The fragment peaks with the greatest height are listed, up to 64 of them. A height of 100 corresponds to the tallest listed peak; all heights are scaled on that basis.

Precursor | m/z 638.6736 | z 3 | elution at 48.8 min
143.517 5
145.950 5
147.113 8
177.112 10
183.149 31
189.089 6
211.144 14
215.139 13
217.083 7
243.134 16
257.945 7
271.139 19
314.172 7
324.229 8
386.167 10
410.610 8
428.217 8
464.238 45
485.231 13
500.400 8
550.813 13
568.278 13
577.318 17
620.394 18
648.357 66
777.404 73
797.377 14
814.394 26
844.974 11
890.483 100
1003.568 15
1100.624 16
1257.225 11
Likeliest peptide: VGNVDISEPILEAISTEK
Assignment confidence: 99%
Molecular formula: C83H140N20O31
Monoisotopic mass: 1912.9993 Da
Precursor error: -0.2 ppm
Matched intensity: 84%
Observed mass: 1912.999 Da
Fragment matches: [(147.113, "y1"), (464.238, "y4"), (577.318, "y5"), (648.357, "y6"), (777.404, "y7"), (890.483, "y8"), (1003.568, "y9"), (1100.624, "y10"), (550.813, "y10(2+)"), (271.139, "b3"), (485.231, "b5"), (814.394, "b8"), (797.377, "b8-NH3"), (183.149, "PI-CO internal"), (189.089, "ST internal"), (211.144, "PI internal"), (215.139, "LE-CO internal"), (217.083, "SE internal"), (243.134, "LE internal"), (314.172, "LEA internal"), (324.229, "PIL internal"), (386.167, "GNVD internal")]

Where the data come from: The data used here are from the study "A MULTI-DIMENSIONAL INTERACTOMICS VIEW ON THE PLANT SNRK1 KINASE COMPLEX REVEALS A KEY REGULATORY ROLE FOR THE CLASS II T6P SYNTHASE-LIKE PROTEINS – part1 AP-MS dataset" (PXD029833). Material from Arabidopsis thaliana was analysed. The peptides come from proteins digested with trypsin.